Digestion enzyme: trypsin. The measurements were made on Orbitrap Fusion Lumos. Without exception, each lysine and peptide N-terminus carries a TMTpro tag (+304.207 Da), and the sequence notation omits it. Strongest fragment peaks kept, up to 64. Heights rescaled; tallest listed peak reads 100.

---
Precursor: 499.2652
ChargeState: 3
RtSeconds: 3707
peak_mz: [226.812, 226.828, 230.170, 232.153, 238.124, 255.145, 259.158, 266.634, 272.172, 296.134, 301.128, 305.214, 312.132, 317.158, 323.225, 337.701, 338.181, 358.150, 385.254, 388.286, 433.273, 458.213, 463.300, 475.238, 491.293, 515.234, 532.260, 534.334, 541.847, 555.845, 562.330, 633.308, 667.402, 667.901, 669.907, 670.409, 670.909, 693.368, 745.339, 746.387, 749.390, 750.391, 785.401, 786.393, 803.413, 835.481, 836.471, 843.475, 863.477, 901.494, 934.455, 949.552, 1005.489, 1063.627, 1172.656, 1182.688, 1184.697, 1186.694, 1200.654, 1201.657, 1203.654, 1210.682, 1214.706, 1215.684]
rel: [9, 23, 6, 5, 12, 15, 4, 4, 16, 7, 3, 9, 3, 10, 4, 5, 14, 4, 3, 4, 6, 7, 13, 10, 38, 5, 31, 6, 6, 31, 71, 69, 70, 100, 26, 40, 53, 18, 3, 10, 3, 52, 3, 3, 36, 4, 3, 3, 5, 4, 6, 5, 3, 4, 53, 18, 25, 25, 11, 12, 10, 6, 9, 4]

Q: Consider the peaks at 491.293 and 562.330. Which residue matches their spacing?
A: The match is alanine (A): gap 71.037, residue mass 71.037.

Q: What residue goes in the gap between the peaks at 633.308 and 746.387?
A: Observed difference: 113.079. Matching residue: leucine or isoleucine (L/I). Residue mass: 113.084.

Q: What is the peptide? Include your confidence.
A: WAMGITGHYR (0.99)

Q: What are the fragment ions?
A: {"y3(2+)": 238.124, "y4(2+)": 266.634, "internal-TGH": 296.134, "tag ion": 305.214, "y5(2+)": 317.158, "y2": 338.181, "internal-GHY": 358.150, "y3-17": 458.213, "a1": 463.300, "y3": 475.238, "b1": 491.293, "y4-17": 515.234, "y4": 532.260, "a2": 534.334, "b2": 562.330, "y5": 633.308, "b3": 693.368, "y6": 746.387, "b4": 750.391, "y7-18": 785.401, "y7-17": 786.393, "y7": 803.413, "a5": 835.481, "b5": 863.477, "y8": 934.455, "y9": 1005.489}

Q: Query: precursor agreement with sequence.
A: Theoretical m/z = 499.2648, thus error = +0.8 ppm.

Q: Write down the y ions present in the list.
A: y2, y3, y4, y5, y6, y7, y8 and y9.

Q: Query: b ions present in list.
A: b1, b2, b3, b4 and b5.